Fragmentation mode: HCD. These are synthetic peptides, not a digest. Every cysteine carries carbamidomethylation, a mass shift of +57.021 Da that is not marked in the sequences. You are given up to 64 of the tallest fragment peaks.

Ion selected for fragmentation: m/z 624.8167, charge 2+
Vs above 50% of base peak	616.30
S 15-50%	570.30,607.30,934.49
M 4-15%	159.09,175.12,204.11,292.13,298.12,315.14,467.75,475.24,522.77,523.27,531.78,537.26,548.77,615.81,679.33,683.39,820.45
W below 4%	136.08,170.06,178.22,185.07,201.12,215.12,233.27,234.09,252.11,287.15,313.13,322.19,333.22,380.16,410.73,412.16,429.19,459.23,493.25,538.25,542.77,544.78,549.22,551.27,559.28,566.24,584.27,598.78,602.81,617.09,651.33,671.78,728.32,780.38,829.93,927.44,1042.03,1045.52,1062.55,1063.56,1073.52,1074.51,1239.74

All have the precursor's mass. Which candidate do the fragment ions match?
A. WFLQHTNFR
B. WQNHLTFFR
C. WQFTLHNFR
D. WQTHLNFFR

Chosen: B (WQNHLTFFR). Per candidate, the matched b and y ions number 6 for A, 17 for B, 10 for C and 10 for D.

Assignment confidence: near certain, 99%
What each peak is: 616.30 = p-NH3++, 934.49 = y7, 570.30 = y4, 683.39 = y5, 315.14 = b2, 820.45 = y6, 467.75 = y7++, 615.81 = p-H2O++, 159.09 = immonium W, 531.78 = y8++, 679.33 = b5, 298.12 = b2-NH3, 523.27 = y8-NH3++, 175.12 = y1, 522.77 = y8-H2O++, 1063.56 = y8 isotope, 1074.51 = b8, 566.24 = b4, 780.38 = b6, 1062.55 = y8, 429.19 = b3, 322.19 = y2, 538.25 = a4, 410.73 = y6++, 493.25 = internal QNHL, 287.15 = a2, 927.44 = b7, 380.16 = internal QNH, 651.33 = a5, 412.16 = b3-NH3, 549.22 = b4-NH3, 459.23 = y7-NH3++, 252.11 = internal NH, 1045.52 = y8-NH3